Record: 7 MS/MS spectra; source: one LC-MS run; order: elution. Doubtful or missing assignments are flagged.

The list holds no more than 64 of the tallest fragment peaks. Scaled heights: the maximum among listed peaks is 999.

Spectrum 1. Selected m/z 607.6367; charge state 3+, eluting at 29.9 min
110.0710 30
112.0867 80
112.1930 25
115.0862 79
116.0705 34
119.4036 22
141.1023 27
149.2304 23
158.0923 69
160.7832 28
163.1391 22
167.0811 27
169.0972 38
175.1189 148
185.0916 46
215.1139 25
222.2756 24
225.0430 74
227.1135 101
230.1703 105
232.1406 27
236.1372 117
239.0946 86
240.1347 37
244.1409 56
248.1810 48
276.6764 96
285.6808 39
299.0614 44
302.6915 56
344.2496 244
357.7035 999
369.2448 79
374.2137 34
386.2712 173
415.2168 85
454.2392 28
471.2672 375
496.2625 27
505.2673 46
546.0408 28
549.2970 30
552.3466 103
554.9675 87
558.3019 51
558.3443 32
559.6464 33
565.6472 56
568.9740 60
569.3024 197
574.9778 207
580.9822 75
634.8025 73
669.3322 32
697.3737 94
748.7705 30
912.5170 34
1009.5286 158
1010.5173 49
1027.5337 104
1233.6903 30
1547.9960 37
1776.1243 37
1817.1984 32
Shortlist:
1. [TMT6plex]-RPS[Phospho]PTSGDSRPAAGR (very likely)
2. [TMT6plex]-RPSPTS[Phospho]GDSRPAAGR (long shot)
3. [TMT6plex]-RPSPT[Phospho]SGDSRPAAGR (long shot)
The doubt is over which residue is modified.
Peaks accounted for (first sequence): 175.1189 = y1, 232.1406 = y2, 374.2137 = y4, 471.2672 = y5, 236.1372 = y5²⁺, 357.7035 = y7²⁺, 415.2168 = y8²⁺, 386.2712 = b1, 158.0923 = y1-NH3, 215.1139 = y2-NH3, 454.2392 = y5-NH3, 697.3737 = y7-NH3, 669.3322 = y14-H3PO4²⁺, 552.3466 = b3-H3PO4, 276.6764 = b3-H3PO4²⁺, 1009.5286 = b8-H3PO4, 505.2673 = b8-H3PO4²⁺, 574.9778 = prec-H3PO4³⁺, 141.1023 = int PA-CO, 169.0972 = int PA, 240.1347 = int PAA, 244.1409 = int SR, 112.0867 = imm. R-NH3, 230.1703 = tag ion

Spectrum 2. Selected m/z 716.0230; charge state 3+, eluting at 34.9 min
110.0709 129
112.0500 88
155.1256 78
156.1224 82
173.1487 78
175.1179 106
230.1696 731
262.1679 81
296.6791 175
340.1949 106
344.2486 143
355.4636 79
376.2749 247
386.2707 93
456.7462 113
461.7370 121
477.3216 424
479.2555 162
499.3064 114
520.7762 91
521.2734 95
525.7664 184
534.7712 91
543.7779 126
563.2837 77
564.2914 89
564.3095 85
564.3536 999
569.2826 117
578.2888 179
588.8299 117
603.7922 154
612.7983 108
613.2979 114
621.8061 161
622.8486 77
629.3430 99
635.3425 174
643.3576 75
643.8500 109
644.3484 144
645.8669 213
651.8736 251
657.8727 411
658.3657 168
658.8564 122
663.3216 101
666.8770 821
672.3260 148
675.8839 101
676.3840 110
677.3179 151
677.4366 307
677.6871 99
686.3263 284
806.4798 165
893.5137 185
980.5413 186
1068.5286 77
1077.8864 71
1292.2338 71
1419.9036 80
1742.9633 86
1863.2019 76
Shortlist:
1. [TMT6plex]-RHS[Phospho]SSSSQSSEISTK[TMT6plex] (very likely)
2. [TMT6plex]-RHSS[Phospho]SSSQSSEISTK[TMT6plex] (long shot)
The doubt is over which residue is modified.
Peaks accounted for (first sequence): 376.2749 = y1, 477.3216 = y2, 564.3536 = y3, 677.4366 = y4, 806.4798 = y5, 893.5137 = y6, 980.5413 = y7, 386.2707 = b1, 262.1679 = b2²⁺, 296.6791 = b3-H3PO4²⁺, 340.1949 = b4-H3PO4²⁺, 1068.5286 = b8-H3PO4, 534.7712 = b8-H3PO4²⁺, 578.2888 = b9-H3PO4²⁺, 621.8061 = b10-H3PO4²⁺, 686.3263 = b11-H3PO4²⁺, 110.0709 = imm. H, 230.1696 = tag ion

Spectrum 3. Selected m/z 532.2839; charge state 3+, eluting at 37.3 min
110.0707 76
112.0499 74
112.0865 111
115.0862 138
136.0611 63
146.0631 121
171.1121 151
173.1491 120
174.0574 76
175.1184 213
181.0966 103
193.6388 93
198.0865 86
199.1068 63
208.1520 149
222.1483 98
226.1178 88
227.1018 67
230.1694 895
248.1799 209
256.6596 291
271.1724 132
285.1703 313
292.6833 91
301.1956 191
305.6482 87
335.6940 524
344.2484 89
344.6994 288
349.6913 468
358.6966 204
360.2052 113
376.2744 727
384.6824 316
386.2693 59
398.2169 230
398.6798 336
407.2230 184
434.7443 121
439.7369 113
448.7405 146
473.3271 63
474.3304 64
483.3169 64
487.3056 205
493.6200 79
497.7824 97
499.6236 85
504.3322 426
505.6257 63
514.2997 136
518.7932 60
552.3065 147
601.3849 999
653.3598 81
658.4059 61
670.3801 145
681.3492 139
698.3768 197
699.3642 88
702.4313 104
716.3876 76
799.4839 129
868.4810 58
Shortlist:
1. [TMT6plex]-RGS[Phospho]GEPTPQK[TMT6plex] (near certain)
Peaks accounted for: 376.2744 = y1, 504.3322 = y2, 601.3849 = y3, 301.1956 = y3²⁺, 702.4313 = y4, 799.4839 = y5, 386.2693 = b1, 193.6388 = b1²⁺, 222.1483 = b2²⁺, 305.6482 = b3²⁺, 398.6798 = b5²⁺, 487.3056 = y2-NH3, 292.6833 = y3-NH3²⁺, 256.6596 = b3-H3PO4²⁺, 285.1703 = b4-H3PO4²⁺, 698.3768 = b5-H3PO4, 349.6913 = b5-H3PO4²⁺, 398.2169 = b6-H3PO4²⁺, 448.7405 = b7-H3PO4²⁺, 499.6236 = prec-H3PO4³⁺, 171.1121 = int PT-CO, 181.0966 = int PT-H2O, 199.1068 = int PT, 226.1178 = int PQ, 227.1018 = int EP, 112.0865 = imm. R-NH3, 230.1694 = tag ion

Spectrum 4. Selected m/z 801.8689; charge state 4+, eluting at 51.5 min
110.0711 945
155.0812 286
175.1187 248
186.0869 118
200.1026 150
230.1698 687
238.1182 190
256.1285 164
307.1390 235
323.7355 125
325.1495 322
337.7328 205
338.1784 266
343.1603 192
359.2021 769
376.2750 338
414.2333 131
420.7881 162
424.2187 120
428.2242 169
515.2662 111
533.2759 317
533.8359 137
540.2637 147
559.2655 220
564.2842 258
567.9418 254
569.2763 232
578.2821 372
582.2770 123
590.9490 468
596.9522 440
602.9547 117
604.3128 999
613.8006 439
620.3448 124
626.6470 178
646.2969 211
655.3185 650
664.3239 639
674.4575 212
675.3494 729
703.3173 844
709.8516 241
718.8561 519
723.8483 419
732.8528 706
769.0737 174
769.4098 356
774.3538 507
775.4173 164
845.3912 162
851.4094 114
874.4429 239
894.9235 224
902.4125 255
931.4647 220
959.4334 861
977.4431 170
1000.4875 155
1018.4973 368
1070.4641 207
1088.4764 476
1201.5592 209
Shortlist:
1. [TMT6plex]-ESSAAQAGSHATHPGTSVLEGGAAGSMS[Phospho]PSR (near certain)
Peaks accounted for: 175.1187 = y1, 359.2021 = y3, 533.2759 = b3, 604.3128 = b4, 675.3494 = b5, 874.4429 = b7, 931.4647 = b8, 1018.4973 = b9, 578.2821 = b10²⁺, 613.8006 = b11²⁺, 664.3239 = b12²⁺, 732.8528 = b13²⁺, 540.2637 = b15³⁺, 602.9547 = b17³⁺, 428.2242 = y4-H3PO4, 559.2655 = y5-H3PO4, 646.2969 = y6-H3PO4, 703.3173 = y7-H3PO4, 774.3538 = y8-H3PO4, 845.3912 = y9-H3PO4, 902.4125 = y10-H3PO4, 959.4334 = y11-H3PO4, 1088.4764 = y12-H3PO4, 1201.5592 = y13-H3PO4, 515.2662 = b3-H2O, 1000.4875 = b9-H2O, 569.2763 = b10-H2O²⁺, 655.3185 = b12-H2O²⁺, 723.8483 = b13-H2O²⁺, 851.4094 = b16-H2O²⁺, 894.9235 = b17-H2O²⁺, 155.0812 = int PG, 186.0869 = int GGA, 200.1026 = int AQ, 238.1182 = int PGT-H2O, 256.1285 = int PGT, 343.1603 = int PGTS, 110.0711 = imm. H, 230.1698 = tag ion

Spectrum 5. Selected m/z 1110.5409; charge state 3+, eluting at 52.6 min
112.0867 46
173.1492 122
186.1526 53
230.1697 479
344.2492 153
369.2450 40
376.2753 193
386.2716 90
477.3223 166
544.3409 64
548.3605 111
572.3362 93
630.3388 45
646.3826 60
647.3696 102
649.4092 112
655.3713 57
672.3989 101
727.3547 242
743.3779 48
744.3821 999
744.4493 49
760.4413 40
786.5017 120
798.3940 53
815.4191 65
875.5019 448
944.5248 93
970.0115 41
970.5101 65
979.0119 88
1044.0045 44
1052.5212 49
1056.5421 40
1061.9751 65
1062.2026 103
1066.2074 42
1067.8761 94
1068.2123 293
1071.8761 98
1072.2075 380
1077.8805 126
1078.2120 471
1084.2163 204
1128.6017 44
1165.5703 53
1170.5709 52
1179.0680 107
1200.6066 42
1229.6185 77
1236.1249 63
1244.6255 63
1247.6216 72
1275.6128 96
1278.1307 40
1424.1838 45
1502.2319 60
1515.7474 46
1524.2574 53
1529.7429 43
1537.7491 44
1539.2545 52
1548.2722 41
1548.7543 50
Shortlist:
1. [TMT6plex]-RGEGDAPFSEPGTTSTQRPSS[Phospho]PETATK[TMT6plex] (very likely)
2. [TMT6plex]-RGEGDAPFSEPGTTSTQRPS[Phospho]SPETATK[TMT6plex] (long shot)
The doubt is over which residue is modified.
Peaks accounted for (first sequence): 376.2753 = y1, 477.3223 = y2, 548.3605 = y3, 649.4092 = y4, 875.5019 = y6, 386.2716 = b1, 572.3362 = b3, 744.3821 = b5, 815.4191 = b6, 1275.6128 = b10, 1052.5212 = b18²⁺, 760.4413 = y5-H2O, 944.5248 = y7-H3PO4, 1128.6017 = y9-H3PO4, 979.0119 = y17-H3PO4²⁺, 1244.6255 = y22-H3PO4²⁺, 727.3547 = b5-NH3, 798.3940 = b6-NH3, 1044.0045 = b18-NH3²⁺, 1179.0680 = b21-H3PO4²⁺, 544.3409 = a3, 1247.6216 = a10, 1077.8805 = prec-H3PO4³⁺, 112.0867 = imm. R-NH3, 230.1697 = tag ion, 1078.2120 = prec-H3PO4³⁺ isotope

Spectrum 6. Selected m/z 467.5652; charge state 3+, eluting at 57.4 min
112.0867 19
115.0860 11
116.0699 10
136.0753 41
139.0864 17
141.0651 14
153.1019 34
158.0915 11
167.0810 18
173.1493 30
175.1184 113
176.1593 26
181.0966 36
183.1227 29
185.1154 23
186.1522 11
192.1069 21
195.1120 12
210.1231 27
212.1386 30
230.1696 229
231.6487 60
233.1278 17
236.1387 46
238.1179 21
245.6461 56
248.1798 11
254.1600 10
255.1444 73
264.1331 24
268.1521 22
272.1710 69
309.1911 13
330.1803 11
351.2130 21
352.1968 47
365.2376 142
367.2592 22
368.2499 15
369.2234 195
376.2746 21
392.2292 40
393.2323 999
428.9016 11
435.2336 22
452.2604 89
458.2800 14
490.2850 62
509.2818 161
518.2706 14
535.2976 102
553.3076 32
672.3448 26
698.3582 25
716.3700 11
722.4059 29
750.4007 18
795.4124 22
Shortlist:
1. [TMT6plex]-YPPYTT[Phospho]PPR (very likely)
Peaks accounted for: 175.1184 = y1, 272.1710 = y2, 369.2234 = y3, 185.1154 = y3²⁺, 393.2323 = b1, 490.2850 = b2, 750.4007 = b4, 158.0915 = y1-NH3, 254.1600 = y2-H2O, 255.1444 = y2-NH3, 351.2130 = y3-H2O, 352.1968 = y3-NH3, 452.2604 = y4-H3PO4, 553.3076 = y5-H3PO4, 716.3700 = y6-H3PO4, 365.2376 = a1, 722.4059 = a4, 195.1120 = int PP, 112.0867 = imm. R-NH3, 136.0753 = imm. Y, 230.1696 = tag ion

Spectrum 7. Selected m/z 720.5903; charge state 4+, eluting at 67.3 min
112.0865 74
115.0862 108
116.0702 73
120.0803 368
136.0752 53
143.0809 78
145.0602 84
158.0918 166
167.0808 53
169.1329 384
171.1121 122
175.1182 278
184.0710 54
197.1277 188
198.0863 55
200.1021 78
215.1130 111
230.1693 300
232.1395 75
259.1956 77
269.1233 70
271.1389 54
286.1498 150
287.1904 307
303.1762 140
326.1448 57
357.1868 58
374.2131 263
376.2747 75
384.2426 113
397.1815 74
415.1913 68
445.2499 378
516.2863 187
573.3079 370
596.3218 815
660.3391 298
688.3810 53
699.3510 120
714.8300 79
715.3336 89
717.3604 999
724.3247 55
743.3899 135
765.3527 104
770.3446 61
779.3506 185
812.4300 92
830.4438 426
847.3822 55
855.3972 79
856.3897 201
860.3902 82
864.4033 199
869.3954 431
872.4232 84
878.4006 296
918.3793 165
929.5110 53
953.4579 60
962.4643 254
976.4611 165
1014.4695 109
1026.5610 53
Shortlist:
1. [TMT6plex]-GPPDFS[Phospho]SDEEREPTPVLGSGAAAAGR (likely)
2. [TMT6plex]-GPPDFSS[Phospho]DEEREPTPVLGSGAAAAGR (long shot)
The doubt is over which residue is modified.
Peaks accounted for (first sequence): 175.1182 = y1, 232.1395 = y2, 303.1762 = y3, 374.2131 = y4, 445.2499 = y5, 516.2863 = y6, 573.3079 = y7, 660.3391 = y8, 717.3604 = y9, 830.4438 = y10, 929.5110 = y11, 1026.5610 = y12, 287.1904 = b1, 384.2426 = b2, 596.3218 = b4, 743.3899 = b5, 158.0918 = y1-NH3, 215.1130 = y2-NH3, 286.1498 = y3-NH3, 357.1868 = y4-NH3, 699.3510 = y9-H2O, 1014.4695 = b8-H3PO4, 714.8300 = b11-H3PO4²⁺, 779.3506 = b12-H3PO4²⁺, 878.4006 = b14-H3PO4²⁺, 918.3793 = b14-H2O²⁺, 976.4611 = b16-H3PO4²⁺, 259.1956 = a1, 115.0862 = int AA-CO, 143.0809 = int AA, 145.0602 = int GS, 169.1329 = int PV-CO, 171.1121 = int LG, 197.1277 = int PV, 200.1021 = int GAA, 271.1389 = int GAAA, 397.1815 = int EER-H2O, 415.1913 = int EER, 112.0865 = imm. R-NH3, 120.0803 = imm. F, 230.1693 = tag ion, 715.3336 = b11-H3PO4²⁺ isotope

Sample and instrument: In terms of species, the sample is from Homo sapiens. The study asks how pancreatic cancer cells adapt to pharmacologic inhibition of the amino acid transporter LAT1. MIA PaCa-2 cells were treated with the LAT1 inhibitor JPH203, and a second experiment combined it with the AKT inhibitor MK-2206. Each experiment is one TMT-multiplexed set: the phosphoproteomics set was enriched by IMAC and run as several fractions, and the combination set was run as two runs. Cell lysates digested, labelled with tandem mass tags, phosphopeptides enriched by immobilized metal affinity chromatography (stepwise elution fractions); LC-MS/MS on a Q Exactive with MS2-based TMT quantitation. Proteolytic enzyme: trypsin. Instrument: Q Exactive.